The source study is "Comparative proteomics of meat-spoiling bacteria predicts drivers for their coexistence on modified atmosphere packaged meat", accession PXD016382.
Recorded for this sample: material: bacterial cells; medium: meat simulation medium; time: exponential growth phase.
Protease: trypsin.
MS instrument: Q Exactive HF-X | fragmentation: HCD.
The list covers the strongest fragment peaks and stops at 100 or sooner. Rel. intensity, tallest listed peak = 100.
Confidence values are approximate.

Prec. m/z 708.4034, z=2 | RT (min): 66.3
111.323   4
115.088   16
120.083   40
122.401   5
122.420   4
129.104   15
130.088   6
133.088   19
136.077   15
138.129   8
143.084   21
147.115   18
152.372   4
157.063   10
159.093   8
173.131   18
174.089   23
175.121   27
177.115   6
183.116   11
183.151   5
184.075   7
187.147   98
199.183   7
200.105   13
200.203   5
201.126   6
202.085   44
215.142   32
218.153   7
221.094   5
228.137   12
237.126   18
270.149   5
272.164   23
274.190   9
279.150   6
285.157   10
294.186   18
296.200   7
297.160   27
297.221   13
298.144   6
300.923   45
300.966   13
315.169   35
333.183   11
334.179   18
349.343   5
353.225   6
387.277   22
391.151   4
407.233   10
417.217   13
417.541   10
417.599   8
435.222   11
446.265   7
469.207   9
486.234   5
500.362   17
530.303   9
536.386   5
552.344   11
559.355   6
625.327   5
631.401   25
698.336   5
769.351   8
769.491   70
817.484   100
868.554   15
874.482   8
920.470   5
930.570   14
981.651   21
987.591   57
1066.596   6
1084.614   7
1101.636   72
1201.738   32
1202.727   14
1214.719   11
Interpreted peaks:
mz,ion
175.12,y1
274.19,y2
387.28,y3
500.36,y4
631.40,y5
817.48,y6
930.57,y7
987.59,y8
1101.64,y9
1214.72,y10
202.09,b2
315.17,b3
486.23,b5
1084.61,y9-NH3
184.08,b2-H2O
297.16,b3-H2O
298.14,b3-NH3
469.21,b5-NH3
174.09,a2
285.16,internal LNG
159.09,W immonium
Potential peptides:
#1 NSLNGIWMILVR (near certain)
PTMs: none
Chemical formula: C64H106N18O16S
Share of listed intensity explained: 38%
Bonds covered: 10 of 11
Source protein: Diacylglycerol kinase family protein (KII88_07830, A0AB35G0W2)
Species: Leuconostoc gelidum
Observed mass: 1414.792 Da
Order not fixed by the main ion series: N1-S2